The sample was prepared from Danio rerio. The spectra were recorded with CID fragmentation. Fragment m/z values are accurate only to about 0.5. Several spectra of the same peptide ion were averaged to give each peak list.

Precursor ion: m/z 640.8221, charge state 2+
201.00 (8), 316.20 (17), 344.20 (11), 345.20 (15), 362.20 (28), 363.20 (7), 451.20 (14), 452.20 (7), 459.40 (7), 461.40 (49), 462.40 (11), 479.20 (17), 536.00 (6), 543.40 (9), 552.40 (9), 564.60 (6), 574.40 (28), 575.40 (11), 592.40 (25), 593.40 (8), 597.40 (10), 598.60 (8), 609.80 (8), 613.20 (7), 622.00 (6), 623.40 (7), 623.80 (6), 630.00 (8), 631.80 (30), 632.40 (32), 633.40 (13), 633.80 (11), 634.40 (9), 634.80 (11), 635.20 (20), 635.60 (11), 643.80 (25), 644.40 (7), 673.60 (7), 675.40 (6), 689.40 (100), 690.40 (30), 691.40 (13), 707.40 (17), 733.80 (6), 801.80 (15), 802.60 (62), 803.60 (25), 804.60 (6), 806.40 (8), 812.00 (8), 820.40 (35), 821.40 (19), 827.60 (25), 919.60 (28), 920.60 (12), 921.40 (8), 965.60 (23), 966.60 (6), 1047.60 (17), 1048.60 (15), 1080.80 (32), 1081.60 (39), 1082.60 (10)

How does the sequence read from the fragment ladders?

The neutral mass calculated from the precursor m/z 640.8221 and charge 2+ is 1279.630 Da.

Stepping through the y ions from the C-terminus, beginning from water plus a proton (19.018):
y 362.20: +343.18 = a gap, not read here
y 461.40: +99.20 = V
y 574.40: +113.00 = L/I
y 689.40: +115.00 = D
y 802.60: +113.20 = L/I
y 965.60: +163.00 = Y
y 1080.80: +115.20 = D
The last y ion falls 199.84 short of MH+, which corresponds to possibly A + E, or C + P, or L/I + S, or T + V (order not shown)

The b-ion series, read from the N-terminus, with a start of 1.007 (one proton):
b 316.20: +315.19 = possibly E + W (order not shown)
b 479.20: +163.00 = Y
b 592.40: +113.20 = L/I
b 707.40: +115.00 = D
b 820.40: +113.00 = L/I
b 919.60: +99.20 = V
b 1047.60: +128.00 = K/Q
Gap from the last b ion to MH+ - H2O: 215.03 = possibly K/Q + S, or N + T (order not shown)

That gives [199.84 Da]DYLDLV(K/Q)[215.03 Da]; these steps do not settle the rest. Any L could be I.

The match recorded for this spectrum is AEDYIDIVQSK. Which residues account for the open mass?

199.84: AE, 200.080 by calculation
215.03: SK, 215.127 by calculation
The whole peptide comes to 1279.630 Da, against 1279.630 measured.

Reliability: 99%
What each peak is:
316.20  b3
345.20  y6(2+) or y3-NH3
362.20  y3
363.20  y3+i
451.20  a4
461.40  y4
462.40  y4+i
479.20  b4
574.40  y5
575.40  y5+i
592.40  b5
593.40  b5+i
631.80  p-H2O(2+)
689.40  y6
690.40  y6+i
707.40  b6
802.60  y7
803.60  y7+i
820.40  b7
821.40  b7+i
919.60  b8
920.60  b8+i
965.60  y8
966.60  y8+i
1047.60  b9
1080.80  y9